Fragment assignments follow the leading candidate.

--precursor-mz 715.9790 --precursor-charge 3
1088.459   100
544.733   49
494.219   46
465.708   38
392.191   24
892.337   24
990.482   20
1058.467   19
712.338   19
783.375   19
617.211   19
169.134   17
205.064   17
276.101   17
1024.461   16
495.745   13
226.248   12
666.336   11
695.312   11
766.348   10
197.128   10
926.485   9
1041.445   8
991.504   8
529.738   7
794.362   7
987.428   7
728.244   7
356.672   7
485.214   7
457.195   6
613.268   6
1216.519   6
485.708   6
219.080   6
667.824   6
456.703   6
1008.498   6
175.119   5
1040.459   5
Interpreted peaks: 175.12 y1 +R | 617.21 y5 | 892.34 y7 +FQ | 1088.46 y9 +PV | 544.73 y9++ | 1216.52 y11 +GA | 613.27 b6 | 712.34 b7 +V | 783.38 b8 +A | 987.43 b10 +M[+15.9949]G | 1058.47 b11 +A | 728.24 y6-NH3 | 794.36 y7-H3PO4 | 990.48 y9-H3PO4 | 1024.46 y9-CH4SO | 495.75 y9-H3PO4++ | 695.31 b7-NH3 | 766.35 b8-NH3 | 1040.46 b11-H2O | 1041.45 b11-NH3 | 169.13 internal-PV-CO | 197.13 internal-PV | 205.06 internal-M[+15.9949]G | 219.08 internal-AM[+15.9949] | 276.10 internal-AM[+15.9949]G
Likeliest peptide: QQNQGGVAM[+15.9949]GAPVFQGGM[+15.9949]T[+79.9663]R
Confidence: 90%
PTMs: oxidation on M9, oxidation on M18 and phosphorylation on T19 | Mass error: +0.9 ppm | Explained intensity: 69% | Backbone bonds with an ion: 9 of 19 | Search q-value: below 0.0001

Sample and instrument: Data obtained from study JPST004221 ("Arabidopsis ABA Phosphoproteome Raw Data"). The sample under study is from Arabidopsis thaliana. Enzyme: trypsin. These are HCD spectra acquired on Q Exactive.